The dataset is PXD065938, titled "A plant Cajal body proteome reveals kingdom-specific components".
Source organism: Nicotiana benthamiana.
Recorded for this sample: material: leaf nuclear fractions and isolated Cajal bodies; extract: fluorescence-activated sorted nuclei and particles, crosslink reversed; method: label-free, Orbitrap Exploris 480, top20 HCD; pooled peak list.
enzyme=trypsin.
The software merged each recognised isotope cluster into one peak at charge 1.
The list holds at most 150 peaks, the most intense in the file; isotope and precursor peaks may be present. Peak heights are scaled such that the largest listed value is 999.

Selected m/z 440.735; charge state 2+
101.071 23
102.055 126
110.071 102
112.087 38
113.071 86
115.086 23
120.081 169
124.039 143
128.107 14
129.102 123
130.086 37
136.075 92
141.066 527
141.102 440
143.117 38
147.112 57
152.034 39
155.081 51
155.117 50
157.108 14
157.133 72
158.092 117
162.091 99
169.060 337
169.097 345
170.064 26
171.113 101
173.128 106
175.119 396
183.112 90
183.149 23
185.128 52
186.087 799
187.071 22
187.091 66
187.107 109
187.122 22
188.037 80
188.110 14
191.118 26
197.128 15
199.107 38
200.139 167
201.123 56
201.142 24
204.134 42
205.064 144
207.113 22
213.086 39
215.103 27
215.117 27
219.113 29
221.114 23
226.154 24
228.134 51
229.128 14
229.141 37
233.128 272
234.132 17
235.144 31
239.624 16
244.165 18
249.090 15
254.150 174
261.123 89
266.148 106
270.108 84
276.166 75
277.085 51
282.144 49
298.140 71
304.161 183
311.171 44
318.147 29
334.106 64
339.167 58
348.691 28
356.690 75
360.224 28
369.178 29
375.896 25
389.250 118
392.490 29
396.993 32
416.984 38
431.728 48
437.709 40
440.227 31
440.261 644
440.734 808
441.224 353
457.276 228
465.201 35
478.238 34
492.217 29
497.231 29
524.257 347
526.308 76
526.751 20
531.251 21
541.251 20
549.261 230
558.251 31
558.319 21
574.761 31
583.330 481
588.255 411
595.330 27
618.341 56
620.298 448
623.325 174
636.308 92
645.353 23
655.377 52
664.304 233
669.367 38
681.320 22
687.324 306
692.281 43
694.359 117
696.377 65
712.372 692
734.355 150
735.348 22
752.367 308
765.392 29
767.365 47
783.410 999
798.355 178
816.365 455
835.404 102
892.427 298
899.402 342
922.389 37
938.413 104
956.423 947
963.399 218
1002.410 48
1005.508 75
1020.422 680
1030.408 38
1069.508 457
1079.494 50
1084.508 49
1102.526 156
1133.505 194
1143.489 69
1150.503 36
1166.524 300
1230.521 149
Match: PAEGHITR
Probability: 0.99
Mods: none
Calculated monoisotopic mass: 879.4563 Da
Explained intensity: 25%
Observed mass: 879.455 Da
Order taken from the database: none
Annotated peaks: {"102.055": "E immonium", "110.071": "H immonium", "112.087": "R-NH3 immonium", "141.102": "a2", "157.108": "y1-H2O", "158.092": "y1-NH3", "169.097": "b2", "175.119": "y1", "276.166": "y2", "298.140": "b3", "356.690": "y6^2", "389.250": "y3", "431.728": "precursor-H2O^2", "440.734": "precursor^2", "492.217": "b5", "526.308": "y4", "583.330": "y5", "694.359": "y6-H2O", "712.372": "y6", "765.392": "y7-H2O", "783.410": "y7"}